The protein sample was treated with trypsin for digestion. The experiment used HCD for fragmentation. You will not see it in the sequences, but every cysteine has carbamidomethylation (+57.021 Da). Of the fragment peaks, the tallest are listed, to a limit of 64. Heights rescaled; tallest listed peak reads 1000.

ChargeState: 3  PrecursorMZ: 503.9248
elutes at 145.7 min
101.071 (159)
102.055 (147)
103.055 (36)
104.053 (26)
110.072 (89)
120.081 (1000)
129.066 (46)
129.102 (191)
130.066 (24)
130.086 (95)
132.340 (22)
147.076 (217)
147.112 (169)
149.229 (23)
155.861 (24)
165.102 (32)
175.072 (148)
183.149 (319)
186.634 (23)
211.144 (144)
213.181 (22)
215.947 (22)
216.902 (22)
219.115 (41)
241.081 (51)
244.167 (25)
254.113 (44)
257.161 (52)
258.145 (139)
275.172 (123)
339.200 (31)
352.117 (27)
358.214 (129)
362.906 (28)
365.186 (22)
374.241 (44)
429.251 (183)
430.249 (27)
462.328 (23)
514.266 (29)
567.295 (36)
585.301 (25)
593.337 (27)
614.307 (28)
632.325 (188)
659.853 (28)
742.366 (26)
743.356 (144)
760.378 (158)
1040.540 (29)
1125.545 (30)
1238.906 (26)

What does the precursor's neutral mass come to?
1508.753 Da, calculated as (m/z − 1.00728) × 3.

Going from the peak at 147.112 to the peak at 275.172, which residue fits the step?
The match is glutamine (Q): gap 128.060, residue mass 128.059.

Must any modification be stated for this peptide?
Nope.

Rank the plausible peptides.
- SSPIFAFQEEVQK: confident

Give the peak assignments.
  147.112 y1
  275.172 y2
  374.241 y3
  632.325 y5
  760.378 y6
  1125.545 y9
  175.072 b2
  129.102 y1-H2O
  130.086 y1-NH3
  257.161 y2-H2O
  258.145 y2-NH3
  614.307 y5-H2O
  742.366 y6-H2O
  743.356 y6-NH3
  254.113 b3-H2O
  514.266 b5-H2O
  585.301 b6-H2O
  147.076 a2
  183.149 int(PI-CO)
  211.144 int(PI)
  219.115 int(FA)
  358.214 int(PIF)
  429.251 int(PIFA)
  101.071 immonium Q
  102.055 immonium E
  120.081 immonium F